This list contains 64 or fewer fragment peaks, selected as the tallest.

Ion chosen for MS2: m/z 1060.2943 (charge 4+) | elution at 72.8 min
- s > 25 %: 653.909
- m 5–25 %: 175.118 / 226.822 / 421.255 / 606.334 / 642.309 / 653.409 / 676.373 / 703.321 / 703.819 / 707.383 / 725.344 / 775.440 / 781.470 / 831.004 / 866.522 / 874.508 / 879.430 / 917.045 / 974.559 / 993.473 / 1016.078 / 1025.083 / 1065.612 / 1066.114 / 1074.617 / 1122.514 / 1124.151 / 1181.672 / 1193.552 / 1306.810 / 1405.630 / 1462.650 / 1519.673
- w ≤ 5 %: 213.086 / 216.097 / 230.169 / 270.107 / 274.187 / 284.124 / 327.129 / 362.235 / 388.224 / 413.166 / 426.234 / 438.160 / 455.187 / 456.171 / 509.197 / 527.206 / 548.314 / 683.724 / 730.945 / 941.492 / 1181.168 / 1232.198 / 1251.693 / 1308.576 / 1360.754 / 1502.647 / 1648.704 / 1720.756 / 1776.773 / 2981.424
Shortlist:
  (+304.21)-GWQVVK(+304.21)PGTVATDTVVNTGAEGGPDAENGDTGQFVR (very strong)
Theoretical neutral mass: 4237.1537 Da | Mass error: -1.3 ppm | Matched intensity: 89% | Cleavages seen: 31 of 35
Ions assigned: y1 (175.118) | internal PD (213.086) | internal NT (216.097) | internal GPD (270.107) | y2 (274.187) | internal PDA (284.124) | internal GGPD (327.129) | b1 (362.235) | internal PDAE (413.166) | y3 (421.255) | internal PGTVA (426.234) | internal PDAEN (527.206) | b2 (548.314) | y5 (606.334) | b6^2 (653.909) | b3 (676.373) | y13^2 (703.321) | y13^2 isotope (703.819) | y6 (707.383) | b8^2 (730.945) | b4 (775.440) | b9^2 (781.470) | b10^2 (831.004) | b11^2 (866.522) | b5 (874.508) | y8 (879.430) | b12^2 (917.045) | b13^2 (974.559) | y9 (993.473) | b14-18^2 (1016.078) | b14^2 (1025.083) | b15-18^2 (1065.612) | b15-18^2 isotope (1066.114) | b15^2 (1074.617) | y10 (1122.514) | b16^2 (1124.151) | b17^2 (1181.168) | b17^2 isotope (1181.672) | y11 (1193.552) | b19-17^2 (1251.693) | b6 (1306.810) | y12 (1308.576) | y13 (1405.630) | y14 (1462.650) | y15-17 (1502.647) | y15 (1519.673) | y16 (1648.704) | y18 (1776.773)

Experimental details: Peptides were produced with trypsin as the protease. Data acquired on Orbitrap Fusion Lumos.